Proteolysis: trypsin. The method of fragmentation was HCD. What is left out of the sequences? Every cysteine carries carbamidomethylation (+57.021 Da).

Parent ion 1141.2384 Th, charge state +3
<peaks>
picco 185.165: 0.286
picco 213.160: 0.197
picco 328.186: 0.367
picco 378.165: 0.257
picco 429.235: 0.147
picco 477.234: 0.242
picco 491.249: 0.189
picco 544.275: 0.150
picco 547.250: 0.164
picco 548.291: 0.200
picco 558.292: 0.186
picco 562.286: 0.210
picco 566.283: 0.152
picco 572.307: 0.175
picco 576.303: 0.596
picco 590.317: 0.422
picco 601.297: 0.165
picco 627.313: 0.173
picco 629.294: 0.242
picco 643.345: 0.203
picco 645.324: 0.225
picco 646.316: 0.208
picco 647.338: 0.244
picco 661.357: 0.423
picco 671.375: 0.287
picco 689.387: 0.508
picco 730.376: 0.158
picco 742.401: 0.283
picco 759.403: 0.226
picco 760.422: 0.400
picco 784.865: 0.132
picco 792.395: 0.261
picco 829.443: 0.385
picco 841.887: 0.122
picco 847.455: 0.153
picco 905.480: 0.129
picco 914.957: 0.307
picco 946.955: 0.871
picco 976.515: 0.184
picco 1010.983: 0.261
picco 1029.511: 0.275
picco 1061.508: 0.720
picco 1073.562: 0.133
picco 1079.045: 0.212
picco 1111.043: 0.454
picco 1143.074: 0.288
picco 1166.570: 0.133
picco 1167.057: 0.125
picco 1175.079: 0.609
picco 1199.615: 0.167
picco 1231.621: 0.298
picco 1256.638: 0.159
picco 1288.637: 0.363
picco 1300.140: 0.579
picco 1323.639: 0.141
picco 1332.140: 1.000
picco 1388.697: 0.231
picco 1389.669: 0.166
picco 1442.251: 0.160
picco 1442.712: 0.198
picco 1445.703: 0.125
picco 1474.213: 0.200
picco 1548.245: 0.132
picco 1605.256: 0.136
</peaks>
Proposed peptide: VLDFGNISNLQVTQPLNATQSFRPGGGSGGM(ox)RS, probability 0.90
Modifications: oxidation on M31 | Elemental formula: C145H233N45O49S | Theoretical neutral mass: 3420.6845 Da | Mass error: +2.6 ppm | Matched intensity: 51% | Backbone bonds with an ion: 15 of 32 | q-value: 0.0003 | Precursor neutral mass: 3420.693 Da | Order not fixed by the main ion series: V1-L2, P15-L16, A18-S33
Peak labels:
<peaks>
picco 185.165: 0.286 <a2>
picco 213.160: 0.197 <b2>
picco 328.186: 0.367 <b3>
picco 378.165: 0.257 <n/a>
picco 429.235: 0.147 <n/a>
picco 477.234: 0.242 <n/a>
picco 491.249: 0.189 <n/a>
picco 544.275: 0.150 <n/a>
picco 547.250: 0.164 <n/a>
picco 548.291: 0.200 <n/a>
picco 558.292: 0.186 <n/a>
picco 562.286: 0.210 <n/a>
picco 566.283: 0.152 <n/a>
picco 572.307: 0.175 <n/a>
picco 576.303: 0.596 <n/a>
picco 590.317: 0.422 <n/a>
picco 601.297: 0.165 <n/a>
picco 627.313: 0.173 <n/a>
picco 629.294: 0.242 <b6-NH3>
picco 643.345: 0.203 <n/a>
picco 645.324: 0.225 <n/a>
picco 646.316: 0.208 <b6>
picco 647.338: 0.244 <n/a>
picco 661.357: 0.423 <n/a>
picco 671.375: 0.287 <n/a>
picco 689.387: 0.508 <n/a>
picco 730.376: 0.158 <n/a>
picco 742.401: 0.283 <n/a>
picco 759.403: 0.226 <b7>
picco 760.422: 0.400 <n/a>
picco 784.865: 0.132 <y16++>
picco 792.395: 0.261 <n/a>
picco 829.443: 0.385 <n/a>
picco 841.887: 0.122 <y17++>
picco 847.455: 0.153 <n/a>
picco 905.480: 0.129 <n/a>
picco 914.957: 0.307 <y19-CH4SO++>
picco 946.955: 0.871 <y19++>
picco 976.515: 0.184 <n/a>
picco 1010.983: 0.261 <y20++>
picco 1029.511: 0.275 <y21-CH4SO++>
picco 1061.508: 0.720 <y21++>
picco 1073.562: 0.133 <b10>
picco 1079.045: 0.212 <y22-CH4SO++>
picco 1111.043: 0.454 <y22++>
picco 1143.074: 0.288 <y23-CH4SO++>
picco 1166.570: 0.133 <y23-NH3++>
picco 1167.057: 0.125 <n/a>
picco 1175.079: 0.609 <y23++>
picco 1199.615: 0.167 <y24-CH4SO++>
picco 1231.621: 0.298 <y24++>
picco 1256.638: 0.159 <y25-CH4SO++>
picco 1288.637: 0.363 <y25++>
picco 1300.140: 0.579 <n/a>
picco 1323.639: 0.141 <y26-NH3++>
picco 1332.140: 1.000 <y26++>
picco 1388.697: 0.231 <y27++>
picco 1389.669: 0.166 <n/a>
picco 1442.251: 0.160 <n/a>
picco 1442.712: 0.198 <n/a>
picco 1445.703: 0.125 <y28++>
picco 1474.213: 0.200 <y29++>
picco 1548.245: 0.132 <n/a>
picco 1605.256: 0.136 <y31++>
</peaks>